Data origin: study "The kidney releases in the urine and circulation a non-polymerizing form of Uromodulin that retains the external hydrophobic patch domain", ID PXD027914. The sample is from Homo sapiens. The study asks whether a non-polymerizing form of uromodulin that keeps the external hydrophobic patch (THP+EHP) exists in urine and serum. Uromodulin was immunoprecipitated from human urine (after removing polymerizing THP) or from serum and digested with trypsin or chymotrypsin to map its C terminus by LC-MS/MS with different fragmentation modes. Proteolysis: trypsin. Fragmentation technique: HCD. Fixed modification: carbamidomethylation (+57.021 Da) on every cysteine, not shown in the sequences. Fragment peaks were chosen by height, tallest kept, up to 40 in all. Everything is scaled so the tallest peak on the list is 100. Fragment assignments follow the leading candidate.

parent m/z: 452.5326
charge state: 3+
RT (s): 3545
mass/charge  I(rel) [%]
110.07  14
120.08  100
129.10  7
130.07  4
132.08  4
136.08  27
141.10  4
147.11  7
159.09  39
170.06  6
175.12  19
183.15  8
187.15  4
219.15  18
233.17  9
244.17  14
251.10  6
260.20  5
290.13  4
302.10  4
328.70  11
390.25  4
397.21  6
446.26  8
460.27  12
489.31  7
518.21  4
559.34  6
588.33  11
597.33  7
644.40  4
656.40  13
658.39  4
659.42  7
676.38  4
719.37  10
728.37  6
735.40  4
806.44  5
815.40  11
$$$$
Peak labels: 175.12 y1, 460.27 y3, 597.33 y4, 815.40 y6, 110.07 imm H, 120.08 imm F, 136.08 imm Y, 159.09 imm W
Putative IDs:
1) FDDYAM(+15.99)HWVR, 55%
2) another sequence or form, 45%